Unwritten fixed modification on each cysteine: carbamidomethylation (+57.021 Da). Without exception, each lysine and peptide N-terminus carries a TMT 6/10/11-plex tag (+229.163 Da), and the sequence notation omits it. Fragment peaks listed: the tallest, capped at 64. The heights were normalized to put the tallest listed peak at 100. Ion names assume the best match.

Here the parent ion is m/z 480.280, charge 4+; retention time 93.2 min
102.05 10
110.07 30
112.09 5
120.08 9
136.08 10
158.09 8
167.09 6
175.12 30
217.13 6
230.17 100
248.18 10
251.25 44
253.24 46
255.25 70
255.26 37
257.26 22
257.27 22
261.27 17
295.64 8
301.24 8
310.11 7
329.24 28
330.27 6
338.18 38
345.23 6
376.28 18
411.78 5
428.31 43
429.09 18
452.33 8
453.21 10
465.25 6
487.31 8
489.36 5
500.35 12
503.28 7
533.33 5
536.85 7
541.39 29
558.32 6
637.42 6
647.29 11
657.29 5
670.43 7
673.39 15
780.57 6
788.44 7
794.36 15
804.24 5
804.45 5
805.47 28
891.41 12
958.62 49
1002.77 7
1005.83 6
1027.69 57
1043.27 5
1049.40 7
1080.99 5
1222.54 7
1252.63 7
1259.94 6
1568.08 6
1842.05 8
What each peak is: 175.12 (y1+ +R); 338.18 (y2+ +Y); 453.21 (y3+ +D); 295.64 (y4++ +H); 647.29 (y5+ +G); 794.36 (y6+ +F); 891.41 (y7+ +P); 329.24 (b1+ +V); 428.31 (b2+ +V); 541.39 (b3+ +L); 670.43 (b4+ +E); 1027.69 (b5+ +K); 158.09 (y1-NH3+); 301.24 (a1+); 310.11 (int. GHD); 102.05 (imm E); 110.07 (imm H); 112.09 (imm R-NH3); 120.08 (imm F); 136.08 (imm Y); 230.17 (tag ion)
Peptide call: VVLEKPFGHDYR - 99%
Chemical formula: C84[13C]8H142N20[15N]2O22
Share of listed intensity explained: 45%
Cleavages seen: 11 of 11
Protein match: Hexose-6-phosphate dehydrogenase (glucose 1-dehydrogenase) (A0A3Q2CHZ9)
Protein positions: 175-186
Protein's organism: Cyprinodon variegatus

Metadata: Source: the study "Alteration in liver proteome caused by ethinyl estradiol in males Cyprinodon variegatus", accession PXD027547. Taxonomy: Cyprinodon variegatus. Recorded for this sample: run type: fraction series; material: liver; sex: male; TMT mix: 5 ethinyl estradiol 100 ng/L pools and 5 solvent control (DMSO) pools; time: 7 days exposure. Enzyme: trypsin. Mass spectrometer used: LTQ Orbitrap Elite.